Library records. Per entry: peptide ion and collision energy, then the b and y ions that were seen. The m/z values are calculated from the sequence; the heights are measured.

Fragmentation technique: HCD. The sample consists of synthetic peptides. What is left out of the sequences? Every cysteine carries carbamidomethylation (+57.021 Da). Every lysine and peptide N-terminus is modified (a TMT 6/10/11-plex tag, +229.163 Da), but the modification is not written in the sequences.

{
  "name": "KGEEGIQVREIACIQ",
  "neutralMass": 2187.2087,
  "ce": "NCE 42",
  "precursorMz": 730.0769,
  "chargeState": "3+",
  "mz": [147.0764, 260.1605, 294.2177, 322.7284, 387.2497, 420.1911, 451.7710, 480.2817, 536.8238, 600.8531, 650.3873, 728.4378, 773.4922, 792.9591, 849.5012, 885.0197, 902.5347, 959.5562, 965.0350, 988.5244, 1072.6403, 1116.5830, 1200.6989, 1229.6671, 1286.6885, 1601.7952],
  "I": [100, 20, 9, 4, 26, 2, 23, 38, 35, 72, 23, 11, 6, 17, 15, 13, 6, 5, 7, 4, 7, 4, 4, 2, 6, 2],
  "ion": ["y1", "y2", "b1++", "b2++", "b3++", "y3", "b4++", "b5++", "b6++", "b7++", "b8++", "b9++", "b3", "b10++", "b11++", "b12++", "b4", "b5", "b13++", "y8", "b6", "y9", "b7", "y10", "y11", "y14"]
}

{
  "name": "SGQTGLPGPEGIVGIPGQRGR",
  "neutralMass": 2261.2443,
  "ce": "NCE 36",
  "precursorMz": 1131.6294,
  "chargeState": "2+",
  "mz": [175.1190, 232.1404, 317.2022, 374.2237, 388.2415, 502.2823, 516.3001, 555.3306, 573.3216, 603.3300, 660.3514, 668.3782, 670.3743, 696.8890, 773.4355, 783.4584, 801.9573, 830.4681, 840.4799, 870.4882, 880.9919, 927.5097, 939.5483, 945.0212, 973.5320, 1016.0629, 1024.5625, 1044.5736, 1109.6538, 1153.6051, 1210.6266, 1323.7106, 1335.7491, 1392.7706, 1422.7791, 1479.8004, 1489.8234, 1592.8845, 1602.9075, 1659.9290],
  "I": [8, 10, 8, 7, 2, 17, 1, 2, 1, 15, 55, 2, 24, 2, 100, 5, 5, 8, 8, 5, 6, 13, 6, 2, 8, 3, 2, 13, 51, 22, 6, 8, 5, 3, 9, 8, 26, 15, 2, 2],
  "ion": ["y1", "y2", "b1", "b2", "y3", "b3", "y4", "y11++", "y5", "b4", "b5", "y13++", "y6", "y14++", "b6", "y7", "y16++", "y17++", "y8", "b7", "y18++", "b8", "y9", "y19++", "y20++", "b19++", "b9", "b20++", "y11", "b10", "b11", "b12", "y13", "y14", "b13", "b14", "y15", "b15", "y16", "y17"]
}

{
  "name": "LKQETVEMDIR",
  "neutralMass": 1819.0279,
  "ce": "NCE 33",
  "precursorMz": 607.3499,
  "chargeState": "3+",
  "mz": [175.1190, 288.2030, 350.7597, 414.7890, 479.3103, 529.8342, 534.2704, 579.3683, 643.8896, 709.4099, 739.3978, 766.9233, 823.4654, 863.4291],
  "I": [6, 63, 2, 1, 5, 7, 1, 7, 14, 3, 2, 100, 2, 2],
  "ion": ["y1", "y2", "b2++", "b3++", "b4++", "b5++", "y4", "b6++", "b7++", "b8++", "y10++", "b9++", "b10++", "y7"]
}

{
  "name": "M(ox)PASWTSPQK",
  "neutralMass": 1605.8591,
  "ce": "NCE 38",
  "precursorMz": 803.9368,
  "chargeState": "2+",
  "mz": [376.2757, 377.2056, 474.2584, 504.3343, 545.2955, 601.3871, 615.8376, 632.3275, 688.4191, 789.4668, 818.4068, 919.4545, 975.5461, 1006.4865, 1062.5781, 1133.6152, 1230.6680],
  "I": [40, 38, 1, 7, 3, 100, 3, 4, 46, 28, 2, 1, 11, 1, 9, 3, 23],
  "ion": ["y1", "b1", "b2", "y2", "b3", "y3", "y9++", "b4", "y4", "y5", "b5", "b6", "y6", "b7", "y7", "y8", "y9"]
}